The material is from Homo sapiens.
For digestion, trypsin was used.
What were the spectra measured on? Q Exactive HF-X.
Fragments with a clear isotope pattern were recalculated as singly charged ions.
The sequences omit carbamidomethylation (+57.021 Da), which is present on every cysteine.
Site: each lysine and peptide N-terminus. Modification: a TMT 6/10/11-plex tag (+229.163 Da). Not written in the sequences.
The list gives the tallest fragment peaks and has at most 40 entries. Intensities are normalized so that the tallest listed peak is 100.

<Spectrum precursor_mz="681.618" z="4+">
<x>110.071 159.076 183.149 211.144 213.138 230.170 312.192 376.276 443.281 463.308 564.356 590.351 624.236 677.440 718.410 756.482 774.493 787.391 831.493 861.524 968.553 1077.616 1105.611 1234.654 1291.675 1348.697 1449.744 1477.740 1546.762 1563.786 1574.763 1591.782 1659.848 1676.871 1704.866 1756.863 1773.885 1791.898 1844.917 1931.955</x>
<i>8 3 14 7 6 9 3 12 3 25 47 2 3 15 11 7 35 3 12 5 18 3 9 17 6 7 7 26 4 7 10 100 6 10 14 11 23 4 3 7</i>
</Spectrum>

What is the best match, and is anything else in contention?
VNFQIHHEGGENISASPLTSK (99%)

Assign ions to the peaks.
110.071 immonium H
159.076 internal SA
183.149 internal PL-CO
211.144 internal PL
230.170 intact tag
312.192 internal PLT
376.276 y1
443.281 b2
463.308 y2
564.356 y3
590.351 b3
677.440 y4
718.410 b4
756.482 y5-H2O
774.493 y5
787.391 b12-H2O^2
831.493 b5
861.524 y6
968.553 b6
1077.616 a7
1105.611 b7
1234.654 b8
1291.675 b9
1348.697 b10
1449.744 a11
1477.740 b11
1563.786 a12
1574.763 b12-NH3
1591.782 b12
1676.871 a13
1704.866 b13
1773.885 b14-H2O
1791.898 b14
1844.917 b15-H2O
1931.955 b16-H2O

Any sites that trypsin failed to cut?
The peptide contains none.

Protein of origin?
NBAS subunit of NRZ tethering complex (NBAS, A2RRP1), residues 1369 to 1389.

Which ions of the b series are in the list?
b2, b3, b4, b5, b6, b7, b8, b9, b10, b11, b12, b13 and b14.

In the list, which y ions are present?
y1, y2, y3, y4, y5 and y6.